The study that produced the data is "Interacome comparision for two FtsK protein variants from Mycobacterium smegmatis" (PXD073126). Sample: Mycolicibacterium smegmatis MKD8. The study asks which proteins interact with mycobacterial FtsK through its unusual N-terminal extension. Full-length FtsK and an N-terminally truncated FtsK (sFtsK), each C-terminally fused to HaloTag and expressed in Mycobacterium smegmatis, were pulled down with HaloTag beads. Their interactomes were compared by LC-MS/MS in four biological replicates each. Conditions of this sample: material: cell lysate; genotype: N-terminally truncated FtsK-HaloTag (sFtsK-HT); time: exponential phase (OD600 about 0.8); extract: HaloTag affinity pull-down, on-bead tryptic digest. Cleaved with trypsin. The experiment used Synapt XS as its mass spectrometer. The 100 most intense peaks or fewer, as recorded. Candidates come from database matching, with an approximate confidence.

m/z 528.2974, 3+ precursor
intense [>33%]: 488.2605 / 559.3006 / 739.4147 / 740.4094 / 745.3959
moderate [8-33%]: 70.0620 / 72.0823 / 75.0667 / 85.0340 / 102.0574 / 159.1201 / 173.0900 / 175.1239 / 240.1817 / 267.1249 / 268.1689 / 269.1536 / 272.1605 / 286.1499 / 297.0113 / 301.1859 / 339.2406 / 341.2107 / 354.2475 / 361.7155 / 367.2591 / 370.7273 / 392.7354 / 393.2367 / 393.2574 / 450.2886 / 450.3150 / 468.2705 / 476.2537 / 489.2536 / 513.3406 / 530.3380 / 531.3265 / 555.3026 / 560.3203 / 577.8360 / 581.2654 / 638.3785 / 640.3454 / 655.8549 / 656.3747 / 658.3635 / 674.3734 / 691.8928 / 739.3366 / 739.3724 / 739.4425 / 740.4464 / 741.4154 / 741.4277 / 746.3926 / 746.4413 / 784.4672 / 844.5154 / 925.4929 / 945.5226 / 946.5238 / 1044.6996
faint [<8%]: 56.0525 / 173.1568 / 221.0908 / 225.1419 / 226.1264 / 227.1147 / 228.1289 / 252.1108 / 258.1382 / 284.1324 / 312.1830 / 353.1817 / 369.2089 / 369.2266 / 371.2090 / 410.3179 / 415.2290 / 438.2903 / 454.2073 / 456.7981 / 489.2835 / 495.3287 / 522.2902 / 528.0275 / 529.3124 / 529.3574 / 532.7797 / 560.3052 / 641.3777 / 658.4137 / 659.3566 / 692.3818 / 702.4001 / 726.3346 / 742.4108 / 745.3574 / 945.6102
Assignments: y5 = 559.30; y7 = 745.40; y4 = 488.26; y6 = 658.36; Imm-V = 72.08; y9 = 945.52; y9 13C = 946.52; y7 13C = 746.39; y13^2+ = 656.37; PGL internal = 268.17; a2 = 173.09; y14^2+ = 691.89; y2-NH3 = 286.15; b10 = 925.49; y5 13C = 560.31; parent-H2O^3+ = 522.29
Leading candidate: AEAPGLVTVSVAGQQR
How sure: highly likely
Mods: none | Precursor error: +14.4 ppm | Explained intensity: 32% | Bond coverage: 7 of 15 | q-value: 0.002 | Protein match: Large ribosomal subunit protein bL32 (rpmF, A0R3I9) | Position in protein: 22-37 | Taxon: Mycolicibacterium smegmatis | Precursor neutral mass: 1581.870 Da